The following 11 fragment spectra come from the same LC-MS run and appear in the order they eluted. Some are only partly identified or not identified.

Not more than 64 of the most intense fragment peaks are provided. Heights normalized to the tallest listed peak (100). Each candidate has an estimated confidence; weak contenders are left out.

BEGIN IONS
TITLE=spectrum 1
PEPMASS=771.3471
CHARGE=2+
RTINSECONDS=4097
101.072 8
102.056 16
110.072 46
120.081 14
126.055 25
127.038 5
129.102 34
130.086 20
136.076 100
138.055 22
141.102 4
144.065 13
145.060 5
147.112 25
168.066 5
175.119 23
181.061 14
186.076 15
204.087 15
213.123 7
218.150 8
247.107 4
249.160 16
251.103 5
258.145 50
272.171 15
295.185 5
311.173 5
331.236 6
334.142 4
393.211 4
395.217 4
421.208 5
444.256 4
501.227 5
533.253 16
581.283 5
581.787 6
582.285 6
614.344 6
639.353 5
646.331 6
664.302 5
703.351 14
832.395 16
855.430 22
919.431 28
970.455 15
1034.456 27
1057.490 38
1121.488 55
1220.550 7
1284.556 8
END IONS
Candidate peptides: {"SGLYSDSEGLNM[Oxidation]PR": "99%"}
Elemental formula: C63H100N18O25S
Bond coverage: 11 of 13
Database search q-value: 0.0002
Peak labels:
imm. E	102.056
imm. Y	136.076
b2	145.060
y1	175.119
internal-YS	251.103
b3	258.145
y2	272.171
a4	393.211
b4	421.208
y4	533.253
y6-64	639.353
y5	646.331
y6	703.351
y7	832.395
y8-64	855.430
y8	919.431
y9-64	970.455
y9	1034.456
y10-64	1057.490
y10	1121.488
y11-64	1220.550
y11	1284.556

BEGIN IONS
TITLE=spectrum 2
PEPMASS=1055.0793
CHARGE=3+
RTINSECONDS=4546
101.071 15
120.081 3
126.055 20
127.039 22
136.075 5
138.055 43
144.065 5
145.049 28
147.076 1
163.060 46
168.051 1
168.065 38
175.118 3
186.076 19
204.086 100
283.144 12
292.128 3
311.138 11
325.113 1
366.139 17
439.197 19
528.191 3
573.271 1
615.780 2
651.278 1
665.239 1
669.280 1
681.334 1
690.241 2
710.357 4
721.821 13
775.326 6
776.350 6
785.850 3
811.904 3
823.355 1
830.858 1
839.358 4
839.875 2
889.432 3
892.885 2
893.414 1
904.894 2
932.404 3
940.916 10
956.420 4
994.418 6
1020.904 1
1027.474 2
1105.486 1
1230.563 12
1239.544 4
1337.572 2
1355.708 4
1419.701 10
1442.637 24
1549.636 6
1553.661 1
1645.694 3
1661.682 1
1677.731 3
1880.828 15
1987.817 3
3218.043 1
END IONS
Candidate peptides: {"FDTENDDSDDEDDESPSC[Carbamidomethyl]SSTPTSRAQR": "60%"}
Peak labels:
imm. Q	101.071
imm. F	120.081
y1	175.118
y17-17^2	932.404
y17^2	940.916
y17	1880.828

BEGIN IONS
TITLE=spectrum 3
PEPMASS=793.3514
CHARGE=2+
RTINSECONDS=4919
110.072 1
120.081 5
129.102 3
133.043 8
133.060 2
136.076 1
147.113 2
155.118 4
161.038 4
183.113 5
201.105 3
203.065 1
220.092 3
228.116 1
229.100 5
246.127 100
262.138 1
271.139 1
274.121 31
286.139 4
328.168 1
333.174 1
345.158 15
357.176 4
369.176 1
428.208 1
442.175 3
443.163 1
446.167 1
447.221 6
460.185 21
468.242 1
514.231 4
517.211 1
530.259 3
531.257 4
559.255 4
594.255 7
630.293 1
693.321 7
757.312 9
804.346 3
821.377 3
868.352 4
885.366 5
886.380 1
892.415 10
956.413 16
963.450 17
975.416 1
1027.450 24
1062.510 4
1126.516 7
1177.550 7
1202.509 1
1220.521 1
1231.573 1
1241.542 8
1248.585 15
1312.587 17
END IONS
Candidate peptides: {"C[Carbamidomethyl]IADVAAQYM[Oxidation]NADK": "99%"}
Elemental formula: C65H104N18O24S2
Bond coverage: 12 of 13
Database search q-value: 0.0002
Peak labels:
y1-18	129.102
a1	133.043
imm. Y	136.076
y1	147.113
a2	246.127
y2	262.138
internal-AAQ	271.139
b2	274.121
internal-ADV	286.139
y3	333.174
b3	345.158
internal-ADVA	357.176
b4-18	442.175
y4	447.221
b4	460.185
y9^2	514.231
y5-64	530.259
a5	531.257
b5	559.255
y5	594.255
b6	630.293
y6-64	693.321
y6	757.312
y7-64	821.377
y7-17	868.352
y7	885.366
y8-64	892.415
y8	956.413
y9-64	963.450
b9-17	975.416
y9	1027.450
y10	1126.516
y11-64	1177.550
y11	1241.542
y12-64	1248.585
y12	1312.587

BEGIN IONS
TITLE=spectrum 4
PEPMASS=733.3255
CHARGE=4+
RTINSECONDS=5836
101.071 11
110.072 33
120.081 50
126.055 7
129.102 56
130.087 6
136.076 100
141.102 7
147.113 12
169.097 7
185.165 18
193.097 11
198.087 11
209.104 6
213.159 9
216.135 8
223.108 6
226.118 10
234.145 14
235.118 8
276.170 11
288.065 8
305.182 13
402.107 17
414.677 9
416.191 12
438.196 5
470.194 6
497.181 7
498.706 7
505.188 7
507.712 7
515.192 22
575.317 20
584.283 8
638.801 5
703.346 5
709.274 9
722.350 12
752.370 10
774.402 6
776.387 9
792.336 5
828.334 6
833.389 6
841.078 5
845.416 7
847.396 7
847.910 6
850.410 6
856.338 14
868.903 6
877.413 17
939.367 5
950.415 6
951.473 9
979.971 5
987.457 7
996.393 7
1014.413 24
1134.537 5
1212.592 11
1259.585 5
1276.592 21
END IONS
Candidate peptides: {"M[Oxidation]GYHFGFTGYSDFKPNTNQM[Oxidation]GNVASK": "99%"}
Elemental formula: C129H184N34O41S2
Bond coverage: 14 of 25
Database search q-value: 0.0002
Peak labels:
imm. Q	101.071
imm. H	110.072
imm. F	120.081
y1-18	129.102
y1-17	130.087
imm. Y	136.076
y1	147.113
y2-18	216.135
y2	234.145
internal-FK	276.170
y3	305.182
b8-18^2	470.194
b9-18^2	498.706
b4	505.188
b9^2	507.712
y6	575.317
y12^2	638.801
b6	709.274
y7	722.350
y14^2	776.387
y8-17	833.389
y16-64^2	845.416
y8	850.410
b7	856.338
y16-17^2	868.903
y16^2	877.413
b9-64	950.415
y18^2	987.457
b9-18	996.393
b9	1014.413
y12-64	1212.592
y12	1276.592

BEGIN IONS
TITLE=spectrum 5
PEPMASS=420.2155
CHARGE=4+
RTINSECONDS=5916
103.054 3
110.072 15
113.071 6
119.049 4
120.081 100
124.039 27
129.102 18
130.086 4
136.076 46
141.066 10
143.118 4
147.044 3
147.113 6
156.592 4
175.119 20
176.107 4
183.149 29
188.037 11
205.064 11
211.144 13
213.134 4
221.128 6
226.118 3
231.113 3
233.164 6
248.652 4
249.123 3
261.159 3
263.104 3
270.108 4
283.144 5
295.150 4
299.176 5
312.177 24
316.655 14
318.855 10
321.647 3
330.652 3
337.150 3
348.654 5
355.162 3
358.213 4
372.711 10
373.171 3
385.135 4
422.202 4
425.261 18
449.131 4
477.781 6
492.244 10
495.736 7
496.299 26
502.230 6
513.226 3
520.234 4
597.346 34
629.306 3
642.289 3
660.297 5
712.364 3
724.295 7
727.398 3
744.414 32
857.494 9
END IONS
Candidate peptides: {"GM[Oxidation]EDKFPLFTAIHR": "99%"}
Elemental formula: C76H116N20O21S
Bond coverage: 10 of 13
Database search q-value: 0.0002
Peak labels:
imm. H	110.072
imm. F	120.081
b2-64	141.066
y2^2	156.592
y1	175.119
internal-PL-28	183.149
b2	205.064
internal-PL	211.144
y3^2	213.134
internal-FT-28	221.128
internal-FT-18	231.113
internal-LF-28	233.164
y4^2	248.652
internal-FT	249.123
internal-LF	261.159
b3-64	270.108
y2-17	295.150
y5^2	299.176
y2	312.177
y8^3	318.855
internal-EDK-18	355.162
internal-FPL	358.213
y6^2	372.711
internal-EDK	373.171
b4-64	385.135
y3	425.261
b4	449.131
y8^2	477.781
y4	496.299
b5-64	513.226
y5	597.346
b6-64	660.297
b6	724.295
y6	744.414
y7	857.494

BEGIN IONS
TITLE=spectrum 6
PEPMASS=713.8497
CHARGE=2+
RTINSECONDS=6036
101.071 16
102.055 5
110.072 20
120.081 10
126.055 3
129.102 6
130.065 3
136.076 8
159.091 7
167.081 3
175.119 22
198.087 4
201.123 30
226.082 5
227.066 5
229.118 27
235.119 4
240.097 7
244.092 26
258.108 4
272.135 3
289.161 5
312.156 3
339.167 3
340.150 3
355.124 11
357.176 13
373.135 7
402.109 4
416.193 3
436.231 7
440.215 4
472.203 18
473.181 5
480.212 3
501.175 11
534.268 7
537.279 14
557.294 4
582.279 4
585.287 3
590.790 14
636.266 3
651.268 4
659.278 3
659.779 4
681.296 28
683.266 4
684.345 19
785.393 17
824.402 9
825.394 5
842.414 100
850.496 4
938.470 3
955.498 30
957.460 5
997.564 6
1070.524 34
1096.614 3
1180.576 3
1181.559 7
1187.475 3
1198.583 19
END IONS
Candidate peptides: {"VEQDIGTFTFNR": "99%"}
Elemental formula: C63H95N17O21
Bond coverage: 10 of 11
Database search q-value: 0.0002
Peak labels:
imm. Q	101.071
imm. E	102.055
imm. F	120.081
y1	175.119
a2	201.123
b2	229.118
internal-EQ-18	240.097
internal-QD	244.092
internal-EQ	258.108
y2-17	272.135
y2	289.161
b3-18	339.167
b3-17	340.150
internal-EQD-18	355.124
b3	357.176
internal-EQD	373.135
y3	436.231
b4	472.203
y4	537.279
a5	557.294
b5	585.287
y10-18^2	590.790
y5	684.345
y6	785.393
y7-18	824.402
y7-17	825.394
y7	842.414
y8-17	938.470
y8	955.498
y9	1070.524
y10-18	1180.576
y10-17	1181.559
y10	1198.583

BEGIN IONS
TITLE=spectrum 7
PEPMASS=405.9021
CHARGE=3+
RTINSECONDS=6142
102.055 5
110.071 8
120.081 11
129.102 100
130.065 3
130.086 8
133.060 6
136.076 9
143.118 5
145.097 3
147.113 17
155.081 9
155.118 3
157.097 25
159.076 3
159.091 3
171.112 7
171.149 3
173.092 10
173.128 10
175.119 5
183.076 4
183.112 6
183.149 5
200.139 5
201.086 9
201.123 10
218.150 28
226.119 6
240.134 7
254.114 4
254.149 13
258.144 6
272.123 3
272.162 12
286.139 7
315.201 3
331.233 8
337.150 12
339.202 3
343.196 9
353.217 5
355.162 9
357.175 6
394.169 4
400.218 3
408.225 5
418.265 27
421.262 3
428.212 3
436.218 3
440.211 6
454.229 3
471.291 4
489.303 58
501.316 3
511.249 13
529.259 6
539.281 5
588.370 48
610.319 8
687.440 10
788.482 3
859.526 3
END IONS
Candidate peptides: {"GVEAATVVASLAK": "99%"}
Elemental formula: C53H94N14O18
Bond coverage: 11 of 12
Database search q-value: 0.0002
Peak labels:
imm. E	102.055
a2	129.102
y1-17	130.086
internal-VA-28	143.118
internal-AT-28	145.097
y1	147.113
internal-AT-18	155.081
b2	157.097
internal-AS	159.076
internal-VA	171.112
internal-AT	173.092
internal-EA-18	183.076
y2-18	200.139
internal-EA	201.086
y2-17	201.123
y2	218.150
internal-EAA-18	254.114
internal-ATV-18	254.149
a3	258.144
internal-EAA	272.123
internal-ATV	272.162
b3	286.139
y3	331.233
internal-AATV	343.196
b4	357.175
a5	400.218
y4	418.265
y9-18^2	421.262
b5	428.212
y5-18	471.291
y5	489.303
b6-18	511.249
b6	529.259
y6	588.370
b7-18	610.319
y7	687.440
y8	788.482
y9	859.526

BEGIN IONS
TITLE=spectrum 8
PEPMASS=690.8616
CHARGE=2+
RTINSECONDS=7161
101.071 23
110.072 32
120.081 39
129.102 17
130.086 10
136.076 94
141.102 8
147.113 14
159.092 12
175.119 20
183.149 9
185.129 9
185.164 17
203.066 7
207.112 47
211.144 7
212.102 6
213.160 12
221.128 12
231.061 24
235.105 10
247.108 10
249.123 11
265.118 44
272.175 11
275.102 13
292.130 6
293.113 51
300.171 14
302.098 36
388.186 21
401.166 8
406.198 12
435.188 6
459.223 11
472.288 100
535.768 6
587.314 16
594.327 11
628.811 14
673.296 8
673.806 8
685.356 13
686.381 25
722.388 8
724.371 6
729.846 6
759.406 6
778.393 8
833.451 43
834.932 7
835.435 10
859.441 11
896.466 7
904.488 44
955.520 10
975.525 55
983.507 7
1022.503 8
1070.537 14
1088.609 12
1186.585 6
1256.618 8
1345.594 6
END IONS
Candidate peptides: {"EYIAAFVDPVTR": "99%"}
Elemental formula: C64H97N15O19
Bond coverage: 8 of 11
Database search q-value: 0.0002
Peak labels:
imm. F	120.081
imm. Y	136.076
y1	175.119
internal-IA	185.129
a2	265.118
b2-18	275.102
b2	293.113
b3-18	388.186
b3	406.198
b4-18	459.223
y4	472.288
y5	587.314
y6	686.381
y7	833.451
y8	904.488
y9	975.525
y10	1088.609
Probable second peptide in the scan: AYQTFLC[Carbamidomethyl]YYHQYGNLK (3+, m/z 690.32): y1 147.113, y5 594.327, y6 722.388, b6 724.371, y7 859.441, y8 1022.503, y10 1345.594

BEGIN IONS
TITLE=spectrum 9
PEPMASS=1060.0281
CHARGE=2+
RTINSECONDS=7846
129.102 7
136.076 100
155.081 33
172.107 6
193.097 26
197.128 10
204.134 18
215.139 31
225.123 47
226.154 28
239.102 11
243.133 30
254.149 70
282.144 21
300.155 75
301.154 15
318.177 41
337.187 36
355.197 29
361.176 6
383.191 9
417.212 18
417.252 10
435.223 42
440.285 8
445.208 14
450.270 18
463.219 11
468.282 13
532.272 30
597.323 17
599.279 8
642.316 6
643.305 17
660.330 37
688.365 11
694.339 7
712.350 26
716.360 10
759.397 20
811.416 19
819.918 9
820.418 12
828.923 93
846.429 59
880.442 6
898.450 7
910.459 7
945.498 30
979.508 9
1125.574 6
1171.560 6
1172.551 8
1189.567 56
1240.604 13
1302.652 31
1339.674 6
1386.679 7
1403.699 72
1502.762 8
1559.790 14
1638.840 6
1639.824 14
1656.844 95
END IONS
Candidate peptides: {"ELGYPGVTIEDVSVQDVNGK": "99%"}
Elemental formula: C92H147N23O34
Bond coverage: 15 of 19
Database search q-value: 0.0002
Peak labels:
y1-18	129.102
imm. Y	136.076
internal-PG	155.081
y2	204.134
a2	215.139
b2-18	225.123
b2	243.133
internal-PGV	254.149
b3-18	282.144
b3	300.155
y3	318.177
internal-PGVT	355.197
internal-YPGV	417.212
a4	435.223
b4-18	445.208
b4	463.219
internal-PGVTI	468.282
y5	532.272
internal-PGVTIE	597.323
b6-18	599.279
y6-18	642.316
y6-17	643.305
y6	660.330
a7	688.365
b7	716.360
y7	759.397
y16-18^2	819.918
y16-17^2	820.418
y16^2	828.923
y8	846.429
y17^2	910.459
y9	945.498
y11-18	1171.560
y11-17	1172.551
y11	1189.567
y12	1302.652
y13-17	1386.679
y13	1403.699
y14	1502.762
y15	1559.790
y16-18	1638.840
y16-17	1639.824
y16	1656.844

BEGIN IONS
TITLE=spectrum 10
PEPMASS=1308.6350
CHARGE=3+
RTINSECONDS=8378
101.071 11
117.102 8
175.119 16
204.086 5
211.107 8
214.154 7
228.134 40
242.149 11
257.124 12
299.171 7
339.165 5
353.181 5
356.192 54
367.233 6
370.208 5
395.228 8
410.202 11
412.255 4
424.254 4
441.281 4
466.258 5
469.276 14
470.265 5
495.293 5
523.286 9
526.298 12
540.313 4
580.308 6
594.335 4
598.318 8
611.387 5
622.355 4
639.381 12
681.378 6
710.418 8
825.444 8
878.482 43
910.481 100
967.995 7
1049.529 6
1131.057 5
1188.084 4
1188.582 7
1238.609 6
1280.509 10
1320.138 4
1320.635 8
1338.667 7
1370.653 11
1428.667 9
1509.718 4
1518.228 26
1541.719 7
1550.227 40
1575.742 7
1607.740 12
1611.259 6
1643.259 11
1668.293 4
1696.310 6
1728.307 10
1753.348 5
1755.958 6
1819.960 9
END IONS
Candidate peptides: {"VQQLGLADPFDTYTNYYDPNLRPM[Oxidation]TLAEVGAAAHR": "99%"}
Elemental formula: C174H263N47O55S
Bond coverage: 17 of 34
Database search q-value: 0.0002
Peak labels:
imm. Q	101.071
y1	175.119
b2-17	211.107
internal-QL-28	214.154
b2	228.134
internal-QL	242.149
internal-QQ	257.124
internal-QLG	299.171
b3-17	339.165
b3	356.192
internal-QQL	370.208
internal-QLGL	412.255
a4	441.281
b4	469.276
b5	526.298
a6	611.387
b6-17	622.355
b6	639.381
y7	681.378
b7	710.418
b8	825.444
y17-64^2	878.482
y17^2	910.481
y18^2	967.995
y19^2	1049.529
y20^2	1131.057
y21^2	1188.084
y21^2+i	1188.582
y22^2	1238.609
y23^2	1320.138
y23^2+i	1320.635
y24^2	1370.653
y27-64^2	1518.228
y27-17^2	1541.719
y27^2	1550.227
y28-64^2	1575.742
y28^2	1607.740
y29-64^2	1611.259
y29^2	1643.259
y31-64^2	1696.310
y31^2	1728.307
y17-64	1755.958
y17	1819.960

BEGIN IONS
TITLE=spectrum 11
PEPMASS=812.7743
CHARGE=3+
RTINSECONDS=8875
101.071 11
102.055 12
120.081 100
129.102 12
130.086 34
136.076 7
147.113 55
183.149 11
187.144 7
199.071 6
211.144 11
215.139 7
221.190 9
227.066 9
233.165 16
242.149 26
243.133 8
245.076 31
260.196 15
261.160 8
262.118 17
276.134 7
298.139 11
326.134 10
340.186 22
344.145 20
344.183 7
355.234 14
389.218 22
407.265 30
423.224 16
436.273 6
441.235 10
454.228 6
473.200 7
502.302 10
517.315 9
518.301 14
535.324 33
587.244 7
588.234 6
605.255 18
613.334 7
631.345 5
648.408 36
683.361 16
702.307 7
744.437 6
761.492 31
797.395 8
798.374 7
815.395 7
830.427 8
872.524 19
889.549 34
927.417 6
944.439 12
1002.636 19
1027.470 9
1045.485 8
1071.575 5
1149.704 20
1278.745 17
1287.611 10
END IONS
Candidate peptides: {"EDVFNPLETLEFLQLLQFIK": "99%"}
Elemental formula: C116H178N24O33
Bond coverage: 17 of 19
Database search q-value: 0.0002
Peak labels:
imm. Q	101.071
a1	102.055
imm. F	120.081
y1-18	129.102
y1-17	130.086
y1	147.113
internal-PL-28	183.149
internal-TL-28	187.144
internal-PL	211.144
internal-TL	215.139
b2-18	227.066
internal-FL-28	233.165
internal-LQ	242.149
internal-LE	243.133
b2	245.076
y2	260.196
internal-FL	261.160
internal-FN	262.118
internal-QF	276.134
b3-18	326.134
internal-PLE	340.186
b3	344.145
internal-LET	344.183
internal-LQL	355.234
internal-FLQ	389.218
y3	407.265
internal-PLET	441.235
internal-NPLE	454.228
b4-18	473.200
internal-FLQL	502.302
y4-18	517.315
y4-17	518.301
y4	535.324
b5-18	587.244
b5-17	588.234
b5	605.255
y5	648.408
internal-PLETLE	683.361
b6	702.307
y6	761.492
b7	815.395
y7-17	872.524
y7	889.549
b8-17	927.417
b8	944.439
y8	1002.636
b9-18	1027.470
b9	1045.485
y9	1149.704
y10	1278.745
b11	1287.611

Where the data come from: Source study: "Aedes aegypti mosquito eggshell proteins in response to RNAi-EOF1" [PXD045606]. The sample material stems from Aedes aegypti aegypti. Aedes aegypti females were injected with dsRNA against eggshell organizing factor 1 (EOF1) or a firefly luciferase control, then blood fed. Eggshells from mature follicles were isolated and their proteins compared by proteomics to find proteins changed by EOF1 knockdown. Eggshells enriched by Dounce homogenization and filtration, extracted in 6 M guanidine HCl, ethanol precipitated, run 1 cm into SDS-PAGE gel, in-gel trypsin/LysC digestion, Q Exactive Plus nanoESI LC-MS/MS. Peptides were produced with trypsin as the protease. Acquired on Q Exactive Plus.